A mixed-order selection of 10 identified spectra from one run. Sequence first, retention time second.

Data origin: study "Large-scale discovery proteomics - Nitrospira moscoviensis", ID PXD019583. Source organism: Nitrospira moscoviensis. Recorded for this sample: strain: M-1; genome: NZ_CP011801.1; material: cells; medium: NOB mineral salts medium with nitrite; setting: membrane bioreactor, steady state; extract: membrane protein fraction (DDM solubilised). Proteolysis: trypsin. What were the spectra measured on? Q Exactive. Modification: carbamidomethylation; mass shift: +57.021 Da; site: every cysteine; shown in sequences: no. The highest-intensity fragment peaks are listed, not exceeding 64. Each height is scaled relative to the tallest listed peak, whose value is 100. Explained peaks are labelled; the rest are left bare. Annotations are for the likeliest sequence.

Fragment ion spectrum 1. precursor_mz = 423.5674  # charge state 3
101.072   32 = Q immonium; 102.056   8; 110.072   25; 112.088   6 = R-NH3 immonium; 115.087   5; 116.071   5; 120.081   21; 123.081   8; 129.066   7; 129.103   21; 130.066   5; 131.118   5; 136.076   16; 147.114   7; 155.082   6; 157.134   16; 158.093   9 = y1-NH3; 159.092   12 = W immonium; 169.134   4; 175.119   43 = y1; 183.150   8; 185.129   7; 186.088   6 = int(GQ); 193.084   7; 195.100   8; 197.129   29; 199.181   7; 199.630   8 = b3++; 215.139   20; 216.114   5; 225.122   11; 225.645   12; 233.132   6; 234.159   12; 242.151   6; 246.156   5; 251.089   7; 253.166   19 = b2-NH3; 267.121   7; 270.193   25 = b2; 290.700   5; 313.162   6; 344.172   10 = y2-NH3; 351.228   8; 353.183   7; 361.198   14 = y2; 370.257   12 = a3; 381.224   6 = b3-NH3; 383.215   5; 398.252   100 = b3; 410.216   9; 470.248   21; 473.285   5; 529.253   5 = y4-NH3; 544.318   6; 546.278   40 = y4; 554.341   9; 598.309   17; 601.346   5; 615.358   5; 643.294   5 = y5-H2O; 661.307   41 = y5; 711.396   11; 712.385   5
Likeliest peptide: LRQPLDGQWR (99%)
RT: 17.0 min

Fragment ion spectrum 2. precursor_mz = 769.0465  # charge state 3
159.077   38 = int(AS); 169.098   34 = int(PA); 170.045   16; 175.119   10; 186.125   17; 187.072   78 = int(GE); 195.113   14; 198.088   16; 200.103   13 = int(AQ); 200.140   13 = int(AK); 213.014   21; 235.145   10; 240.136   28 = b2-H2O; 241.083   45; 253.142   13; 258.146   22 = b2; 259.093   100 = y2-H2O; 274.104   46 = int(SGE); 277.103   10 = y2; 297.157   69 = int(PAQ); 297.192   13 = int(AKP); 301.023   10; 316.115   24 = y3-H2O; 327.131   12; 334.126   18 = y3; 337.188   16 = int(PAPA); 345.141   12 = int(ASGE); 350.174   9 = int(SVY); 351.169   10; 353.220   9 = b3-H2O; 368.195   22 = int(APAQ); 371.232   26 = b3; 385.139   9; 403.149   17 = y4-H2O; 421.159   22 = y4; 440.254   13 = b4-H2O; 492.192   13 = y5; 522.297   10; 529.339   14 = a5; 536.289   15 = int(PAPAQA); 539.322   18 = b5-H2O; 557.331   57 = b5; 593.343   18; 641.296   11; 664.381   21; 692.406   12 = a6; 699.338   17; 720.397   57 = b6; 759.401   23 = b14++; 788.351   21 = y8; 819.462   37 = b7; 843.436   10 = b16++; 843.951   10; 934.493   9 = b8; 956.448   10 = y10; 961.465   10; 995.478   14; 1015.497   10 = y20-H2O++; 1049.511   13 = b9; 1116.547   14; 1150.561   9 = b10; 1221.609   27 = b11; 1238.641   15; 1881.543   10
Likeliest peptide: KELSVYVDDTAKPAPAQASGEE (99%)
RT: 19.3 min

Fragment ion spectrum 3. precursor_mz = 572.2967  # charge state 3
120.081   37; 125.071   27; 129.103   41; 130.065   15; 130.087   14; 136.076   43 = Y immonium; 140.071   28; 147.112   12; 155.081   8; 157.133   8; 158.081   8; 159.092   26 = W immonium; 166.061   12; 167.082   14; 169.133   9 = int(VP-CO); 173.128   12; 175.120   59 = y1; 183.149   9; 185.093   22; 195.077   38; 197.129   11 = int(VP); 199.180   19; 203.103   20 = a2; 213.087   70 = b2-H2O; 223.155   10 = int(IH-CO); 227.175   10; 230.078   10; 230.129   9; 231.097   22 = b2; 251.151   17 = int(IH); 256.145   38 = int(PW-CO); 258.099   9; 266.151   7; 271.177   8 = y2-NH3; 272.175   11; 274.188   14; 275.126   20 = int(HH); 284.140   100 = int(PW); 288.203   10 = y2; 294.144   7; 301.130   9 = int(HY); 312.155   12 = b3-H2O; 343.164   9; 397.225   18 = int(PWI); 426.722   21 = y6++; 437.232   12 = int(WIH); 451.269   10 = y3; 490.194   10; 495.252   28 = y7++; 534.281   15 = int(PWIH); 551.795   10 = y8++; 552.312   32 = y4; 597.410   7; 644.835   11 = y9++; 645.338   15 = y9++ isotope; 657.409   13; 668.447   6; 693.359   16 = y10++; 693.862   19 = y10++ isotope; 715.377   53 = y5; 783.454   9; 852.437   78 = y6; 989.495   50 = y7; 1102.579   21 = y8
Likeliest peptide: ETVPWIHHYTYLR (99%)
RT: 23.5 min

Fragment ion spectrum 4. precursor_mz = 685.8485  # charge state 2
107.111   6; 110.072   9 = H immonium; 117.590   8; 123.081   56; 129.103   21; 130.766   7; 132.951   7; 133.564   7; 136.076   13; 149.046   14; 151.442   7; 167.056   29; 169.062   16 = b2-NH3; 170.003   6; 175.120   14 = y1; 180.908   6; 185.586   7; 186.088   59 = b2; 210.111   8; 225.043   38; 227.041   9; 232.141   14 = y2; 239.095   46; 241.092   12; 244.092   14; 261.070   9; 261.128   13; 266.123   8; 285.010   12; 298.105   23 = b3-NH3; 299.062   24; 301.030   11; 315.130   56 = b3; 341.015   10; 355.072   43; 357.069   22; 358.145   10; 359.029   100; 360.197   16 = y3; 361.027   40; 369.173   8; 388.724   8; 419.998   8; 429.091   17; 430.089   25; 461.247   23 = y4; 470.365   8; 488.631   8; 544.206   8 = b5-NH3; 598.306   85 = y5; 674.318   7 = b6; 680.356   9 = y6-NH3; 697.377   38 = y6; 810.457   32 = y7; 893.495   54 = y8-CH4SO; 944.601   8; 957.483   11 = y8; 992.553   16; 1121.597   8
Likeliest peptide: ANEVM[Oxidation]LVHTQGR (99%)
RT: 11.0 min

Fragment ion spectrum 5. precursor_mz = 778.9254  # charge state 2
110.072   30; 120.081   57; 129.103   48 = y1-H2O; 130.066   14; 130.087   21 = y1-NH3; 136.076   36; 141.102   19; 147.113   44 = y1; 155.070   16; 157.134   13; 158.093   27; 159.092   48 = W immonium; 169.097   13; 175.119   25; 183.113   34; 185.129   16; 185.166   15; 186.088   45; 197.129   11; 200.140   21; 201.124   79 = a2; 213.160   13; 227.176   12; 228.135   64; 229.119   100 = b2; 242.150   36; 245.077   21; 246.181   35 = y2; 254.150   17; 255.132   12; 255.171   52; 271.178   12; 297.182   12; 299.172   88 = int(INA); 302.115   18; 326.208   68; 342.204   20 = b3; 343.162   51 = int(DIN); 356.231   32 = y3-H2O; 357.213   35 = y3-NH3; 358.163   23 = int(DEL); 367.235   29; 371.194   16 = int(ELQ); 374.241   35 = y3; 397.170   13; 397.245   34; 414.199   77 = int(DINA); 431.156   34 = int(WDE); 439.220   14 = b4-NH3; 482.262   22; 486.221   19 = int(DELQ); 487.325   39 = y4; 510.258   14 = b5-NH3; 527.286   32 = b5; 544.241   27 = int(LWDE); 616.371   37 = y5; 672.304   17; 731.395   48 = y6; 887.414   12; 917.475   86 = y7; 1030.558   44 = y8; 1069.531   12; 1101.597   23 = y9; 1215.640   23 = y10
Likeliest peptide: IDINALWDELQVK (99%)
RT: 39.1 min

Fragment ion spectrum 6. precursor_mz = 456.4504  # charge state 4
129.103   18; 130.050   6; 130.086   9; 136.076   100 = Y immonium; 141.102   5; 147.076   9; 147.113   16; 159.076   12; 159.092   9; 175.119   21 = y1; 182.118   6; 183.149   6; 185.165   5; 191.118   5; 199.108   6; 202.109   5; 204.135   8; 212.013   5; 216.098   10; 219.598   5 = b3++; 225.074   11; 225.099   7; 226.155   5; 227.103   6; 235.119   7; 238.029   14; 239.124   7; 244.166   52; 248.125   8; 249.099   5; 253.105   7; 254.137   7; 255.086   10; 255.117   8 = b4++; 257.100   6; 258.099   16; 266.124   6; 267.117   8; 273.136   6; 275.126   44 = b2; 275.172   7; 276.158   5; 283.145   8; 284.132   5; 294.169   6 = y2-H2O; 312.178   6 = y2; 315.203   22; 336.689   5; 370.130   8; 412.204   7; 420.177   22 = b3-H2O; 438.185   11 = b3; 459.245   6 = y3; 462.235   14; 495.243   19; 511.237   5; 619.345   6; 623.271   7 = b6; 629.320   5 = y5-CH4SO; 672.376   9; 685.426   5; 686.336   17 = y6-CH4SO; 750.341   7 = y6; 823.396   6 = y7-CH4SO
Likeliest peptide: HHYAGGPESHGSM[Oxidation]FHR (99%)
RT: 10.1 min

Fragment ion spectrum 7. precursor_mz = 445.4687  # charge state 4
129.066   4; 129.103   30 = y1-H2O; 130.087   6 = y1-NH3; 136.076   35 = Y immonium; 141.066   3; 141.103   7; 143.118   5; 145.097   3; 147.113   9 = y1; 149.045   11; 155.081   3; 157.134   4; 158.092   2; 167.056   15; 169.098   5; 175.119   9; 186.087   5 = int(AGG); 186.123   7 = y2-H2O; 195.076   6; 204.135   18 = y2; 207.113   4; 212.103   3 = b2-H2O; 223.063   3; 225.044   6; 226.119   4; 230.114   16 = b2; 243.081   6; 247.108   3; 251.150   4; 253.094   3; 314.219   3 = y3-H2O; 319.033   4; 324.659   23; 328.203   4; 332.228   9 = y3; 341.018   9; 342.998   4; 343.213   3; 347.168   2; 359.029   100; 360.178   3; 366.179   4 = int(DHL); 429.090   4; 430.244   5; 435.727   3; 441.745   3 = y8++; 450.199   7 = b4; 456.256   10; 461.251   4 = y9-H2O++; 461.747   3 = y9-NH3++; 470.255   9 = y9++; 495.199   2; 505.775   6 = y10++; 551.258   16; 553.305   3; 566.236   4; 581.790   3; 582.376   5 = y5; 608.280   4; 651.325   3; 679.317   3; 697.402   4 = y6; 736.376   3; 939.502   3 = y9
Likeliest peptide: TQYGM[Oxidation]TAAGGQDHLKGK (99%)
RT: 9.2 min

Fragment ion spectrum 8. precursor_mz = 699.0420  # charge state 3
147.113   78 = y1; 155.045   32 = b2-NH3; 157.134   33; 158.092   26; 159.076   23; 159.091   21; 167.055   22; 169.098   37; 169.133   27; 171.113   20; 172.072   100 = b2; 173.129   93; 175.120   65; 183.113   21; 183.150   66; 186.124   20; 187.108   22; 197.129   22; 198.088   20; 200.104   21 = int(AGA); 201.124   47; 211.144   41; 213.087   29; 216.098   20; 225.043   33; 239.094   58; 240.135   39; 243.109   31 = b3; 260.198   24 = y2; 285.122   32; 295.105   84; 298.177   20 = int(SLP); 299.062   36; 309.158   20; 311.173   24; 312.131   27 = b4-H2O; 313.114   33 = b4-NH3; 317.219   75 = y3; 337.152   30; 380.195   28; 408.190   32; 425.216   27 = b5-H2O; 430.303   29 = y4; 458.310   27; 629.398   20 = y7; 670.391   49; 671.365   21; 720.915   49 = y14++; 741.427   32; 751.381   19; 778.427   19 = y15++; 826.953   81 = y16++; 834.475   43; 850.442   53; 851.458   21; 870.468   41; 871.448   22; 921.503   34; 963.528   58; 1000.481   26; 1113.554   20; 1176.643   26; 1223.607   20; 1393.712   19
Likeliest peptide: GNASLPDGLREQVEAGAIGLK (99%)
Likely also present: SLSSQRPDELLEAPDVLAR (3+, m/z 699.37): 175.120 y1; 201.124 b2; 458.310 y4; 670.391 y6; 741.427 y7; 870.468 y8; 1113.554 b10
RT: 28.9 min

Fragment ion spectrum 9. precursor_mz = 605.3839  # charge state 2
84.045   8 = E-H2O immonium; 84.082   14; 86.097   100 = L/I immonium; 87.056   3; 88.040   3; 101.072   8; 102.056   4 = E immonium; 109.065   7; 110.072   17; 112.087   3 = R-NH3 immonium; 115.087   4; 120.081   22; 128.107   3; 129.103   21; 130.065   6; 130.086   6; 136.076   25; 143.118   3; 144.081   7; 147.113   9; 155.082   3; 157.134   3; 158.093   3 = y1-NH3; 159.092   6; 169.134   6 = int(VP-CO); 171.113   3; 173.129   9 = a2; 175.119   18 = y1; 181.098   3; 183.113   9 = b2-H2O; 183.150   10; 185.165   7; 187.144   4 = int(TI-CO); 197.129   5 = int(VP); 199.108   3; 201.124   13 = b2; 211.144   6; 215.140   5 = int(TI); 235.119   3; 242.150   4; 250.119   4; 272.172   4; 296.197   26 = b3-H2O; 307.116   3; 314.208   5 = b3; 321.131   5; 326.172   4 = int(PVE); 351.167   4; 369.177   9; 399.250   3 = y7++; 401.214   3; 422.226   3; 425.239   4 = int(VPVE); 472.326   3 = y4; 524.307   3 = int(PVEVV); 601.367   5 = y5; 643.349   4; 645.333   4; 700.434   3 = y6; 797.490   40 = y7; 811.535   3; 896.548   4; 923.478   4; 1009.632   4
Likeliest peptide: VTIVPVEVVVR (99%)
RT: 26.5 min

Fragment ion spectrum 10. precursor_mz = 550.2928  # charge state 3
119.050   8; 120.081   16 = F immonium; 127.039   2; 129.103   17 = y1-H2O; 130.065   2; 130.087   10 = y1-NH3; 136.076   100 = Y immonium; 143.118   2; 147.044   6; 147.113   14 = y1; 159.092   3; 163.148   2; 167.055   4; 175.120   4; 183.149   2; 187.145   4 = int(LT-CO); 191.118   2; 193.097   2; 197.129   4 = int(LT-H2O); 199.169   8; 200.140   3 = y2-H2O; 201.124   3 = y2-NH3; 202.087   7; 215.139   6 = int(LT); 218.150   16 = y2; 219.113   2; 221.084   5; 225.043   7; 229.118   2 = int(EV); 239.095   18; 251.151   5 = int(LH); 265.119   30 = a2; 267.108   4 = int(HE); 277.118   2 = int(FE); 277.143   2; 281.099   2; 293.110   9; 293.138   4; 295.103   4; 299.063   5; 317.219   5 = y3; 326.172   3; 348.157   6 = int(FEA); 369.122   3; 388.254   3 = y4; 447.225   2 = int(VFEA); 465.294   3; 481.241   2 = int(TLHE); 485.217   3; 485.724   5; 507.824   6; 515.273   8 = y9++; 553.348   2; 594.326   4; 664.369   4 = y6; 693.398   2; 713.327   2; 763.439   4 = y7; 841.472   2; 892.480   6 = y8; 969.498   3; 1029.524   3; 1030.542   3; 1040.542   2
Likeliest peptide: YELTLHEVFEAVAK (99%)
RT: 33.8 min